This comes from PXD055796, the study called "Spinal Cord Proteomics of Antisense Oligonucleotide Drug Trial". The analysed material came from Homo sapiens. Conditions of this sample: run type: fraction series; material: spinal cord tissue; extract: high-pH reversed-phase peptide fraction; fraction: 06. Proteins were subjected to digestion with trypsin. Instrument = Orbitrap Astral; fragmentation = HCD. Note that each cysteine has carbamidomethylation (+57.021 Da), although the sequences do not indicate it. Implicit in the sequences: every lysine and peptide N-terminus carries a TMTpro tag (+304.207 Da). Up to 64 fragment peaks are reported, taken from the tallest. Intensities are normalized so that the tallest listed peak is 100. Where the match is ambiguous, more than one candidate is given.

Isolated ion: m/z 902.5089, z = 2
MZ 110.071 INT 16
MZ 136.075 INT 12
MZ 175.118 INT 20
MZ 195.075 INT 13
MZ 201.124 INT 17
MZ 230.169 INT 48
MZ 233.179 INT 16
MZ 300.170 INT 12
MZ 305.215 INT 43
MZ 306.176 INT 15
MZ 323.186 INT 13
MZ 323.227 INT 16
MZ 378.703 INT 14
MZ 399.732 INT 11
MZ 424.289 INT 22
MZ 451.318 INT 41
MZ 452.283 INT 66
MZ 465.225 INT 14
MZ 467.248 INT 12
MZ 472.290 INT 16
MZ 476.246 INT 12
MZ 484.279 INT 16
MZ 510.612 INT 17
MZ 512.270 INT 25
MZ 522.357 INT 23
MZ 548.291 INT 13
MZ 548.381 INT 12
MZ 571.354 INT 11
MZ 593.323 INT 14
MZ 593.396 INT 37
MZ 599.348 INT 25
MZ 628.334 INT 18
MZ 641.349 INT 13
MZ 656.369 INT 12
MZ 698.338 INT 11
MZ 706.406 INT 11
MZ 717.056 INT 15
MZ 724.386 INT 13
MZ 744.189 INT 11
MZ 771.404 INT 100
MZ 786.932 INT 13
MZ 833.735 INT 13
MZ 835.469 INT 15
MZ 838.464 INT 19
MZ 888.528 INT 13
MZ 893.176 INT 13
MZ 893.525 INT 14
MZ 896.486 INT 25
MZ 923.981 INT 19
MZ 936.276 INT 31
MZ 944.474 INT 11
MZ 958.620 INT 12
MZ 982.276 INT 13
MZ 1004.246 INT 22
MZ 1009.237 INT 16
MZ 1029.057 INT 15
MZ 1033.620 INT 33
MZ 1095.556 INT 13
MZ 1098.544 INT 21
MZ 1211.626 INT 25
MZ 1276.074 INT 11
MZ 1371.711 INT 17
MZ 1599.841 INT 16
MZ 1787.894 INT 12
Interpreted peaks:
cleaved tag 305.215
a1 424.289
y1 451.318
b1 452.283
internal-PTELA 512.270
y2 522.357
a2 571.354
y3 593.396
b2 599.348
b3 656.369
b4 771.404
y7 1033.620
b7 1098.544
b8 1211.626
Proposed peptide: FFGDPTELAAK (prob. 0.99)
Elemental formula: C72[13C]14H132N14[15N]4O23; Explained intensity: 38%; Bonds covered: 8 of 10; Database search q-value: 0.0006; Organism: Homo sapiens